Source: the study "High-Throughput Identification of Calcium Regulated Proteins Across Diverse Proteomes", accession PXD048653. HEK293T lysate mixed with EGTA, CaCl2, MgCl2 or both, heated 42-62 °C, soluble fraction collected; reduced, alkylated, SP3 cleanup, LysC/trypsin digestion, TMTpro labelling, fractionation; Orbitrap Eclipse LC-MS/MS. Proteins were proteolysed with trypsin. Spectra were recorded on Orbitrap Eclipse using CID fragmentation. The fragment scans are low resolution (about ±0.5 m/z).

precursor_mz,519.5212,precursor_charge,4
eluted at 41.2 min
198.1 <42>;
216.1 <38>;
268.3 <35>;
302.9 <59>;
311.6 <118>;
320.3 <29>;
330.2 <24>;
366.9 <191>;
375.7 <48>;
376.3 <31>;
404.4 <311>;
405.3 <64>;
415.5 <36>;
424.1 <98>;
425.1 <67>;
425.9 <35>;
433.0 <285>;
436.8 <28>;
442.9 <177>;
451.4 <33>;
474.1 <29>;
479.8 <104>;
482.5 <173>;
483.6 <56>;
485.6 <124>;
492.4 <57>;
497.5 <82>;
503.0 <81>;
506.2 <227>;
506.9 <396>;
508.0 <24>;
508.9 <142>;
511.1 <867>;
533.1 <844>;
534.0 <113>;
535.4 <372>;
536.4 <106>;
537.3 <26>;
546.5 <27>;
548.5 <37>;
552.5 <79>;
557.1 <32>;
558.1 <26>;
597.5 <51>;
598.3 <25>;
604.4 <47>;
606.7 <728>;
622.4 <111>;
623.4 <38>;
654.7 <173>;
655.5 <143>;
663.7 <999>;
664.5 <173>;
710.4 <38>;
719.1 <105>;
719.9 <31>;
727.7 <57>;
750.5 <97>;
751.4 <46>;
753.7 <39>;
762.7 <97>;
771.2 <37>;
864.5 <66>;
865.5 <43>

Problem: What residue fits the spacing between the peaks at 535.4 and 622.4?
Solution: gap=87.0; residue=serine (S); residue mass=87.0

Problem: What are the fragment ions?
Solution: {"376.3": "a1", "404.4": "b1", "405.3": "b1 iso1", "433.0": "b5^2", "442.9": "y8^3", "451.4": "y1", "482.5": "y5^2", "485.6": "y9^3", "497.5": "b6-18^2", "506.2": "b6^2", "533.1": "y6^2", "535.4": "b2", "536.4": "b2 iso1", "552.5": "y2", "604.4": "b3-18", "606.7": "y7^2", "622.4": "b3", "623.4": "b3 iso1", "663.7": "y8^2", "727.7": "y9^2", "750.5": "b4", "751.4": "b4 iso1", "762.7": "b10^2", "771.2": "y10^2", "864.5": "b5", "865.5": "b5 iso1"}

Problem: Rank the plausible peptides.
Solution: (tmtpro)-VMSQNFTNC(cam)HTK(tmtpro)
Reliability: confident, 99%

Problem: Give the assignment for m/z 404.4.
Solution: The signal at m/z 404.4 is annotated b1: the first residue (V), charge 1+.